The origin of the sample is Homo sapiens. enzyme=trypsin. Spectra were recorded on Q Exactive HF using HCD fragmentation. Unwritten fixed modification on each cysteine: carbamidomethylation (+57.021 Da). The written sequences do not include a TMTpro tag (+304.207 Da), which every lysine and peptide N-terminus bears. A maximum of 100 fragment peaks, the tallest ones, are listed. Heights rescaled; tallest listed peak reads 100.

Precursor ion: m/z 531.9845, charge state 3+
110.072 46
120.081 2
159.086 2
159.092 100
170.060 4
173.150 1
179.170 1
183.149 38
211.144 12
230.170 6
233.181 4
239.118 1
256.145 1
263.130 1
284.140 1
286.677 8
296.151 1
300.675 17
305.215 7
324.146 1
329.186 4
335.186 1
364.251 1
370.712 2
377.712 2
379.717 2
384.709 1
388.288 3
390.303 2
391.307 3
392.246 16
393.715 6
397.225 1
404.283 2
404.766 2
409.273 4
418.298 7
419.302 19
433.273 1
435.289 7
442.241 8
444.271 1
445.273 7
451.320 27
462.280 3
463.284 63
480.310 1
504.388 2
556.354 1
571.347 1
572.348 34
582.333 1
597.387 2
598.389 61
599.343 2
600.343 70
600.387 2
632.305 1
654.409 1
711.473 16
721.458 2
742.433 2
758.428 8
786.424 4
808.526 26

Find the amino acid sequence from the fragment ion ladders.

At charge 3+, a precursor m/z of 531.9845 gives a neutral mass of 1592.932 Da.

y series, C-terminal end first, starting from the mass of water plus a proton (19.018):
y1 451.320: +432.302 = K(+304.21)
y2 598.389: +147.069 = F
y3 711.473: +113.084 = L/I
y4 808.526: +97.053 = P
Last y ion to MH+: 785.41 = a stretch of undetermined residues

b ladder, read from the N-terminal end, beginning with a proton (1.007):
b1 392.246: +391.239 = S with the terminal +304.21
b2 463.284: +71.038 = A
b3 600.343: +137.059 = H
b4 786.424: +186.081 = W

Result: SAHWPIFK, 1592.932 Da (calculated). Note that the steps do not separate L from I.

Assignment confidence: very high
Peak assignments: immonium W = 159.092; b3 = 600.343; b2 = 463.284; y2 = 598.389; immonium H = 110.072; int. PI-CO = 183.149; a3 = 572.348; y1 = 451.320; y4 = 808.526; b3 2+ = 300.675; y3 = 711.473; b1 = 392.246; int. PI = 211.144; b5 2+ = 442.241; a4 = 758.428; a2 = 435.289; tag ion = 305.215; b2-H2O = 445.273; b4 2+ = 393.715; b4 = 786.424; immonium F = 120.081; y4 2+ = 404.766; a1 = 364.251; int. HW-CO = 296.151; int. HW = 324.146; int. WP = 284.140; int. WPI = 397.225; b3-H2O = 582.333; int. WP-CO = 256.145; b4-H2O 2+ = 384.709